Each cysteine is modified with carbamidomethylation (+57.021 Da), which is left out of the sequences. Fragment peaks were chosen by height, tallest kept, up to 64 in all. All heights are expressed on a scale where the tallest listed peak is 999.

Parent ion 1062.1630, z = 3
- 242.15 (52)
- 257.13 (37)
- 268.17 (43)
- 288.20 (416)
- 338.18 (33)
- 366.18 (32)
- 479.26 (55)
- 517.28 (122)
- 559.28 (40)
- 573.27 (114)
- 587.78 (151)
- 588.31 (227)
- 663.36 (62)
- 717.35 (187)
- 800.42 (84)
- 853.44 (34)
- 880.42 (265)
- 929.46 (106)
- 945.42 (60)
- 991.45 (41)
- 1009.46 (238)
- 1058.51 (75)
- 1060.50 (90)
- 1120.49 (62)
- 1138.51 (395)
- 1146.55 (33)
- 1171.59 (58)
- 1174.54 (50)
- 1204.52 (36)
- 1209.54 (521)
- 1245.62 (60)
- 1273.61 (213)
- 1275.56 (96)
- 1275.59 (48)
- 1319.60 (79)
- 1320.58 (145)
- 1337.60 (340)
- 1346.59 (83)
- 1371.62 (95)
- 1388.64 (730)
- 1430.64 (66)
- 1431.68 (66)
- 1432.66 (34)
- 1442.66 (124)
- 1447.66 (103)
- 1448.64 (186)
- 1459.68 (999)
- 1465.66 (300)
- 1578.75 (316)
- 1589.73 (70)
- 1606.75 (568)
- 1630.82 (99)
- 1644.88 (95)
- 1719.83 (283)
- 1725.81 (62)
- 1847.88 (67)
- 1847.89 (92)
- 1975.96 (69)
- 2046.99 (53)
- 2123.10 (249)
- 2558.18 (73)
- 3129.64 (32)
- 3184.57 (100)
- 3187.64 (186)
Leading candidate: LAGGNHLHEMNVDAFLQQAEEYEAGGDLR
Confidence: 99%
Close rivals: none
Modified residues: none | Chemical formula: C136H206N40O47S | Precursor mass error: -0.3 ppm | Matched intensity: 82% | Cleavages seen: 20 of 28 | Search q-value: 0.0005 | Source protein: Peptidase M48 domain-containing protein (SRIMR7_27210, A0ABY3Z8P2) | Measured neutral mass: 3183.467 Da | Residues the ladder does not order: L1-G3, G4-L7, G25-D27, L28-R29
Peak labels:
- 242.15 (52) [b3+]
- 257.13 (37) [int. QQ]
- 268.17 (43) [?]
- 288.20 (416) [y2+]
- 338.18 (33) [?]
- 366.18 (32) [?]
- 479.26 (55) [?]
- 517.28 (122) [y5+]
- 559.28 (40) [?]
- 573.27 (114) [?]
- 587.78 (151) [b11++]
- 588.31 (227) [y6+]
- 663.36 (62) [b7+]
- 717.35 (187) [y7+]
- 800.42 (84) [b8+]
- 853.44 (34) [?]
- 880.42 (265) [y8+]
- 929.46 (106) [b9+]
- 945.42 (60) [?]
- 991.45 (41) [y9-H2O+]
- 1009.46 (238) [y9+]
- 1058.51 (75) [?]
- 1060.50 (90) [b10+]
- 1120.49 (62) [y10-H2O+]
- 1138.51 (395) [y10+]
- 1146.55 (33) [a11+]
- 1171.59 (58) [?]
- 1174.54 (50) [b11+]
- 1204.52 (36) [?]
- 1209.54 (521) [y11+]
- 1245.62 (60) [a12+]
- 1273.61 (213) [b12+]
- 1275.56 (96) [?]
- 1275.59 (48) [?]
- 1319.60 (79) [y12-H2O+]
- 1320.58 (145) [y12-NH3+]
- 1337.60 (340) [y12+]
- 1346.59 (83) [?]
- 1371.62 (95) [b13-NH3+]
- 1388.64 (730) [b13+]
- 1430.64 (66) [?]
- 1431.68 (66) [a14+]
- 1432.66 (34) [?]
- 1442.66 (124) [b14-NH3+]
- 1447.66 (103) [y13-H2O+]
- 1448.64 (186) [y13-NH3+]
- 1459.68 (999) [b14+]
- 1465.66 (300) [y13+]
- 1578.75 (316) [y14+]
- 1589.73 (70) [b15-NH3+]
- 1606.75 (568) [b15+]
- 1630.82 (99) [?]
- 1644.88 (95) [?]
- 1719.83 (283) [b16+]
- 1725.81 (62) [y15+]
- 1847.88 (67) [?]
- 1847.89 (92) [b17+]
- 1975.96 (69) [b18+]
- 2046.99 (53) [b19+]
- 2123.10 (249) [?]
- 2558.18 (73) [?]
- 3129.64 (32) [?]
- 3184.57 (100) [?]
- 3187.64 (186) [?]

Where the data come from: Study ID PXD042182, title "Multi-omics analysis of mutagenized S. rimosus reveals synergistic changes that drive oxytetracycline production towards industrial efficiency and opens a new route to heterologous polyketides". The sample derives from Streptomyces rimosus subsp. rimosus. Protein cleavage by trypsin. Measurements were performed with Q Exactive HF as the instrument. Where isotope peaks gave a fragment's charge, it was converted to its singly charged m/z.